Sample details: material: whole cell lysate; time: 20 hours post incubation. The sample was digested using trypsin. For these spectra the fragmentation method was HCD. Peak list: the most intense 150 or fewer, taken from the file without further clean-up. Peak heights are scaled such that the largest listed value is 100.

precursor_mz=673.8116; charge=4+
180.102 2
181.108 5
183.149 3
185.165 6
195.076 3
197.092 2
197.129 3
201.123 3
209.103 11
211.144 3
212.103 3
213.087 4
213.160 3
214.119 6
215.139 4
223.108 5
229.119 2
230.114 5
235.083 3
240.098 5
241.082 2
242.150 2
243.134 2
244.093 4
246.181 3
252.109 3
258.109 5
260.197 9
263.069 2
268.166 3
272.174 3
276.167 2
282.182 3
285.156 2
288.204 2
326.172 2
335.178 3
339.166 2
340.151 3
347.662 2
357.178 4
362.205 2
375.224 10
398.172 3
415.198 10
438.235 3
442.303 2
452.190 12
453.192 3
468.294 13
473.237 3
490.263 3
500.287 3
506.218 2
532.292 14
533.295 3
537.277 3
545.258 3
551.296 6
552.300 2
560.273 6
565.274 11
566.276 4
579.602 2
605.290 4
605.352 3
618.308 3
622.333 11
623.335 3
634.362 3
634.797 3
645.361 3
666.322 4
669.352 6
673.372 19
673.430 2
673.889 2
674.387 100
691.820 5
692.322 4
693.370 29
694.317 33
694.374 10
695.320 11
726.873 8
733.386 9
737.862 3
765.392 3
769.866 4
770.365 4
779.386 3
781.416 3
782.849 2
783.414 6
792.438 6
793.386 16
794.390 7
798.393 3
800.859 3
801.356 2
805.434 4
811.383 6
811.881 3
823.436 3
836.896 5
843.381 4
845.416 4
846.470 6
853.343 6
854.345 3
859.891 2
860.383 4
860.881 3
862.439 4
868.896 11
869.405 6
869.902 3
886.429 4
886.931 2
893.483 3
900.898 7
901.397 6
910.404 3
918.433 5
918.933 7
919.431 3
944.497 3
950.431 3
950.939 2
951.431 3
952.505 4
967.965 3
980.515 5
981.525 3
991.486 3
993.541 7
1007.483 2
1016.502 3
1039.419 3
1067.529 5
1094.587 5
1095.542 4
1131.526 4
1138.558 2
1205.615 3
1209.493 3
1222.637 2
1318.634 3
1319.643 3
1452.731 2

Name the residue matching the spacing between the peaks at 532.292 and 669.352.
The gap comes to 137.060. The residue that fits is histidine (H), residue mass 137.059.

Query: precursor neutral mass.
The expression (m/z − 1.00728) × 4 evaluates to 2691.217 Da.

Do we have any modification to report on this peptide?
The answer is yes: oxidation on M11 and oxidation on M22.

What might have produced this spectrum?
* HAGADLEVVDM[Oxidation]GVNHDFAEHPM[Oxidation]LR (prob. 99%)

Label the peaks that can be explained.
181.108,a2+
209.103,b2+
244.093,int(GAD)
288.204,y2+
335.178,y5++
347.662,b7++
357.178,int(GADL)
452.190,b5+
453.192,b5+ isotope
468.294,y4-CH4SO+
532.292,y4+
533.295,y4+ isotope
537.277,a6+
565.274,b6+
566.276,b6+ isotope
605.352,y5-CH4SO+
634.797,y10++
666.322,a7+
669.352,y5+
691.820,y11++
692.322,y11++ isotope
694.317,b7+
695.320,b7+ isotope
737.862,y13-CH4SO++
765.392,a8+
769.866,y13++
770.365,y13++ isotope
793.386,b8+
794.390,b8+ isotope
798.393,y6+
805.434,y7-CH4SO+
811.383,y14-CH4SO++
811.881,y14-CH4SO++ isotope
843.381,y14++
868.896,y15-CH4SO++
869.405,y15-CH4SO++ isotope
869.902,y15-CH4SO++ 2nd isotope
900.898,y15++
901.397,y15++ isotope
918.433,y16-CH4SO++
918.933,y16-CH4SO++ isotope
919.431,y16-CH4SO++ 2nd isotope
950.431,y16++
950.939,y16++ isotope
952.505,y8-CH4SO+
1007.483,b10+
1016.502,y8+
1067.529,y9-CH4SO+
1131.526,y9+
1318.634,y11-CH4SO+
1319.643,y11-CH4SO+ isotope